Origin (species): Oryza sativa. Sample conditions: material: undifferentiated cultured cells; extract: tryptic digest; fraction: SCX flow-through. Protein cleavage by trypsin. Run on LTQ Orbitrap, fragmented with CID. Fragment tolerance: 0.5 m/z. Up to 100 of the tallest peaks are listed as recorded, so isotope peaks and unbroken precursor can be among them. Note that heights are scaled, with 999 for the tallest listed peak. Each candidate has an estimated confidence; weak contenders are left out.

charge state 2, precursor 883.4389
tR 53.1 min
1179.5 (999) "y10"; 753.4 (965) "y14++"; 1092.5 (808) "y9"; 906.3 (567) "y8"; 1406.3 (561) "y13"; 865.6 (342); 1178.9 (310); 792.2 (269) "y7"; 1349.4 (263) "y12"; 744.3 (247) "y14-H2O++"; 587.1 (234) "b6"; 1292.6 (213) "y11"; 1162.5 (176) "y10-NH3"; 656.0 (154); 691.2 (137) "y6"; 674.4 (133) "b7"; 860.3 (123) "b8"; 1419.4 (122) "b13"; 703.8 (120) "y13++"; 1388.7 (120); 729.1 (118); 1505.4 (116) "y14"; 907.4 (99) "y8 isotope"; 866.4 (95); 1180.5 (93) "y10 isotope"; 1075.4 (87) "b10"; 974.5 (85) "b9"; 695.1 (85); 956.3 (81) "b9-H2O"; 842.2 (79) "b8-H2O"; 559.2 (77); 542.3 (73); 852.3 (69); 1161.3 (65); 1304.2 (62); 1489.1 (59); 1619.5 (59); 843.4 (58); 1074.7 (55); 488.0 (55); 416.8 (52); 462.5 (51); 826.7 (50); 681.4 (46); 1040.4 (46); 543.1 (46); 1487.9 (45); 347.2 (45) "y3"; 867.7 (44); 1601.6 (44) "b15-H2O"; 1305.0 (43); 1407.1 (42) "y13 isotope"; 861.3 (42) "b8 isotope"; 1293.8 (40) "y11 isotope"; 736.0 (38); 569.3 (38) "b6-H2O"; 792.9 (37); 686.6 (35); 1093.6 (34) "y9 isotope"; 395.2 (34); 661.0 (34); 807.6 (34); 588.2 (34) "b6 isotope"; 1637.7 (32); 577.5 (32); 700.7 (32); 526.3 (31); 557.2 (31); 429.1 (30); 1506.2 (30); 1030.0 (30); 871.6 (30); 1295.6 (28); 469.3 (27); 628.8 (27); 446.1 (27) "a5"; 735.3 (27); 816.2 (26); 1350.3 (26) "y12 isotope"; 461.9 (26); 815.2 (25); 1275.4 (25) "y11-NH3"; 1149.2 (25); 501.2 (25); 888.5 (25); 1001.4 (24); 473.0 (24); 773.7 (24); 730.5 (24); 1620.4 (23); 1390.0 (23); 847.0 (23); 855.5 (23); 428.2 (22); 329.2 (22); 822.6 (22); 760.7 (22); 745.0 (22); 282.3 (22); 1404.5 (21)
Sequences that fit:
#1 LFVGGLSWNTNDDSLK [0.99]
Theoretical neutral mass: 1764.8683 Da; Share of listed intensity explained: 67%; Observed mass: 1764.863 Da; Order not shown by the fragments: L1-F2, N11-D13, S14-K16